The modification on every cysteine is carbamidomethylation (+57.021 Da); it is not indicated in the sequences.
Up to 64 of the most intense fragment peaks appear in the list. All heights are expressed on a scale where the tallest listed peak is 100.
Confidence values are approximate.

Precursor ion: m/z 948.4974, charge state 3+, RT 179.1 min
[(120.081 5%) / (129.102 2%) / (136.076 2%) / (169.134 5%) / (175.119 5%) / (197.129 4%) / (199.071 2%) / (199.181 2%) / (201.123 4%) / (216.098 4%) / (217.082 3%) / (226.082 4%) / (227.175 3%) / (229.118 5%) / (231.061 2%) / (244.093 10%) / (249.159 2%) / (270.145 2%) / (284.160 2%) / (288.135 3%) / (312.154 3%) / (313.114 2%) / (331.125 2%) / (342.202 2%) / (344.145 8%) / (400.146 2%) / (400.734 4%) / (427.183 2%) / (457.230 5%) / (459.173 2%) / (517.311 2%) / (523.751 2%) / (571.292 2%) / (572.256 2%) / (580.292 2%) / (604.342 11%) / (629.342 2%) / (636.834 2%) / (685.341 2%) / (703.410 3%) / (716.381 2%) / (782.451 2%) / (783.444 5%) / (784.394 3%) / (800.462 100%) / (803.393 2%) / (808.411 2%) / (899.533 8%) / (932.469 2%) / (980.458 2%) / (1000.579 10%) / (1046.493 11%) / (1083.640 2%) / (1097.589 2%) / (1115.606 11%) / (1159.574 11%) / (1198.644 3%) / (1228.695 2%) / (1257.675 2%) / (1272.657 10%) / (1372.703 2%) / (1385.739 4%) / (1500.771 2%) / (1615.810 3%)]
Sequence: NESSPIRFDILLDDLDTVPVSTLQR (confident, 99%)
Formula: C124H203N33O43 | Calculated mass: 2842.4713 Da | Precursor mass error: -0.3 ppm | Matched intensity: 89% | Bond coverage: 17 of 24
Peak annotations:
[(120.081 5%) <Imm-F> / (129.102 2%) <?> / (136.076 2%) <?> / (169.134 5%) <internal VP-CO> / (175.119 5%) <y1> / (197.129 4%) <internal VP> / (199.071 2%) <internal ES-H2O> / (199.181 2%) <internal IL-CO> / (201.123 4%) <internal TV> / (216.098 4%) <a2> / (217.082 3%) <internal ES> / (226.082 4%) <b2-H2O> / (227.175 3%) <internal IL> / (229.118 5%) <internal DI> / (231.061 2%) <internal DD> / (244.093 10%) <b2> / (249.159 2%) <?> / (270.145 2%) <?> / (284.160 2%) <internal PVS> / (288.135 3%) <?> / (312.154 3%) <?> / (313.114 2%) <b3-H2O> / (331.125 2%) <b3> / (342.202 2%) <internal DIL> / (344.145 8%) <internal LDD> / (400.146 2%) <b4-H2O> / (400.734 4%) <y7++> / (427.183 2%) <?> / (457.230 5%) <b8-H2O++> / (459.173 2%) <internal DDLD> / (517.311 2%) <y4> / (523.751 2%) <b9++> / (571.292 2%) <b10-H2O++> / (572.256 2%) <?> / (580.292 2%) <b10++> / (604.342 11%) <y5> / (629.342 2%) <internal PIRFD> / (636.834 2%) <b11++> / (685.341 2%) <?> / (703.410 3%) <y6> / (716.381 2%) <?> / (782.451 2%) <y7-H2O> / (783.444 5%) <y7-NH3> / (784.394 3%) <b7> / (800.462 100%) <y7> / (803.393 2%) <?> / (808.411 2%) <?> / (899.533 8%) <y8> / (932.469 2%) <?> / (980.458 2%) <?> / (1000.579 10%) <y9> / (1046.493 11%) <b9> / (1083.640 2%) <?> / (1097.589 2%) <y10-H2O> / (1115.606 11%) <y10> / (1159.574 11%) <b10> / (1198.644 3%) <?> / (1228.695 2%) <y11> / (1257.675 2%) <?> / (1272.657 10%) <b11> / (1372.703 2%) <?> / (1385.739 4%) <b12> / (1500.771 2%) <b13> / (1615.810 3%) <b14>]

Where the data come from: The biological material was derived from Homo sapiens. The sample: material: purified centrosomes; extract: centrosome fraction; method: nanoLC-MS/MS, Q Exactive. Digestion enzyme: trypsin. Fragmentation mode: HCD.